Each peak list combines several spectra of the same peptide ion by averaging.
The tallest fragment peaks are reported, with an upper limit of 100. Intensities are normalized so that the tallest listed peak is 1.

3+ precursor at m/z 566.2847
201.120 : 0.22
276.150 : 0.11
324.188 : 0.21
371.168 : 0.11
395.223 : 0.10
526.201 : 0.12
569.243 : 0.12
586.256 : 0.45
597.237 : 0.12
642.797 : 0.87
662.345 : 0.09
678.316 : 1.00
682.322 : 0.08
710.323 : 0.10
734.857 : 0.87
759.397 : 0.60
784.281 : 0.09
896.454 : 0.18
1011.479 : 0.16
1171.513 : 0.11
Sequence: EVLALC(cam)DHPC(cam)LLEK
Confidence: 99%
PTMs: carbamidomethylation on C6 and carbamidomethylation on C10
Theoretical neutral mass: 1695.8324 Da
Bonds covered: 9 of 13
Fragment annotation: y11²⁺ (678.316), y12²⁺ (734.857), y10²⁺ (642.797), y6 (759.397), y9²⁺ (586.256), a2 (201.120), b3-H2O (324.188), y7 (896.454), y8 (1011.479), int. LC(cam)DH (526.201), y9 (1171.513), int. PC(cam)L (371.168), y2 (276.150), b4-H2O (395.223), y5 (662.345)

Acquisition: Sample organism: Zea mays. How were the ions fragmented? By CID.